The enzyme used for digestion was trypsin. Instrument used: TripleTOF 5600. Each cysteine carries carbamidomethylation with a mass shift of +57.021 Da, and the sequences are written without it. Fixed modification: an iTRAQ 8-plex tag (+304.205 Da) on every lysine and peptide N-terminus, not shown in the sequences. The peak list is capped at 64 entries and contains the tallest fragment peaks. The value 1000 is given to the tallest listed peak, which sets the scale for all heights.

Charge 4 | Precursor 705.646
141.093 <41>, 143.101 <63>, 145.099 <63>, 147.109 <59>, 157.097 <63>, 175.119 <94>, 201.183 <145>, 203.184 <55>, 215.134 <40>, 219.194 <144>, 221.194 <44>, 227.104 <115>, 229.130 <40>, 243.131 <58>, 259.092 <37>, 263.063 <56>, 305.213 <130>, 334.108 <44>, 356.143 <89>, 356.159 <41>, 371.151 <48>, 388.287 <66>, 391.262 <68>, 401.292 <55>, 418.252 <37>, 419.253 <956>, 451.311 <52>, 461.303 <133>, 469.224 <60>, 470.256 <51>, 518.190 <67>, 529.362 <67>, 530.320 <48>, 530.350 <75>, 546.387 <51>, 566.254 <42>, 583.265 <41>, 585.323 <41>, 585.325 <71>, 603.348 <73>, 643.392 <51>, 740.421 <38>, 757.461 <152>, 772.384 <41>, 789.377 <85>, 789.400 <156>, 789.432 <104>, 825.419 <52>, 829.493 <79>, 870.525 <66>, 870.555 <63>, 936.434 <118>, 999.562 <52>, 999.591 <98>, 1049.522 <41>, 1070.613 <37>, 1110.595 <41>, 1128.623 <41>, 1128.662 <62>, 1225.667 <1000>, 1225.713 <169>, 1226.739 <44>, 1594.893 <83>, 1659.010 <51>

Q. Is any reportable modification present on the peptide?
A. Yes, the peptide is modified: oxidation on M6.

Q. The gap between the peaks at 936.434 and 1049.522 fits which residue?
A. A difference of 113.088 is observed; it matches leucine or isoleucine (L/I), residue mass 113.084.

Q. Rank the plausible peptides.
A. NPSADM(ox)LLKPEELNLELIR
Conf.: confident, 99%

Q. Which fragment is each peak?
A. 175.119 y1 | 227.104 int. PE | 259.092 int. EE | 305.213 cleaved tag | 334.108 int. ADM(ox) | 356.143 int. PEE | 391.262 a1 | 401.292 y3 | 419.253 b1 | 518.190 int. PSADM(ox) | 530.320 y4 | 546.387 int. LK | 585.325 b3-18 | 603.348 b3 | 740.421 y6-17 | 757.461 y6 | 772.384 b5-17 | 789.400 b5 | 789.432 b9-17^2 | 829.493 y11^2 | 870.555 y7 | 936.434 b6 | 999.591 y8 | 1049.522 b7 | 1110.595 y9-18 | 1128.623 y9 | 1225.667 y10 | 1594.893 b9

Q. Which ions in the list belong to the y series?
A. y1, y3, y4, y6, y7, y8, y9, y10 and y11.

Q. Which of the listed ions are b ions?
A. b1, b3, b5, b6, b7 and b9.

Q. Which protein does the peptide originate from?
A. fructokinase (Ahy_B08g094306, A0A444Y8R8), residues 119 to 137; number of other genes with the same peptide: 2.

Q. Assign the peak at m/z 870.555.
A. The peak at m/z 870.555 comes from y7, that is, the last 7 residues (LNLELIR), charge 1+.